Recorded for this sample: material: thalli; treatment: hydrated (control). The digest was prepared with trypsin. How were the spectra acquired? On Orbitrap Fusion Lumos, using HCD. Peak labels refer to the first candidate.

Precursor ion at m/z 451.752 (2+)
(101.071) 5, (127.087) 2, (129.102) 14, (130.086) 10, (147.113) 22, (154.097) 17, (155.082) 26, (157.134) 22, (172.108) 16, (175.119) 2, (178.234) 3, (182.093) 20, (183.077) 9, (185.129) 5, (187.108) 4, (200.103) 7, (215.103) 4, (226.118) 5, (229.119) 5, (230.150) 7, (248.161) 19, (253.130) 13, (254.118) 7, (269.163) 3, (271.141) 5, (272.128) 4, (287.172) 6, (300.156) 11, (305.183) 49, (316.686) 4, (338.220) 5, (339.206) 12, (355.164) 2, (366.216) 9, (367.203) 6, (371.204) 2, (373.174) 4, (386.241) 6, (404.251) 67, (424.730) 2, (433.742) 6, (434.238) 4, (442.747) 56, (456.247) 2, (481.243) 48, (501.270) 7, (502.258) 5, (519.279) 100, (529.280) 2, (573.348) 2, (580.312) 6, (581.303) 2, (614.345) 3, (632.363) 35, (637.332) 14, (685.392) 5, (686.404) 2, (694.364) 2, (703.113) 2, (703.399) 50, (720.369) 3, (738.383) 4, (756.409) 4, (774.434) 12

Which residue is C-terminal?
K = lysine.

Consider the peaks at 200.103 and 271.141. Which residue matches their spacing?
Gap 71.038: alanine (A), residue mass 71.037.

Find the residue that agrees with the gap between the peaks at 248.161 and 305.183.
The interval measures 57.022 and matches glycine (G), residue mass 57.021.

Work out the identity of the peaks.
147.113 y1; 248.161 y2; 305.183 y3; 404.251 y4; 519.279 y5; 632.363 y6; 316.686 y6^2; 703.399 y7; 774.434 y8; 200.103 b2; 271.141 b3; 129.102 y1-H2O; 130.086 y1-NH3; 230.150 y2-H2O; 287.172 y3-H2O; 386.241 y4-H2O; 501.270 y5-H2O; 502.258 y5-NH3; 685.392 y7-H2O; 182.093 b2-H2O; 183.077 b2-NH3; 253.130 b3-H2O; 366.216 b4-H2O; 481.243 b5-H2O; 580.312 b6-H2O; 637.332 b7-H2O; 738.383 b8-H2O; 101.071 a1; 172.108 a2; 442.747 precursor-H2O^2; 157.134 int. AI-CO; 185.129 int. AI; 187.108 int. DV-CO; 215.103 int. DV; 229.119 int. ID; 300.156 int. AID; 373.174 int. DVGT

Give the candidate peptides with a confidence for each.
QAAIDVGTK (prob. 99%)

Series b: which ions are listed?
b2 and b3.

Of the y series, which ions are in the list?
y1, y2, y3, y4, y5, y6, y7 and y8.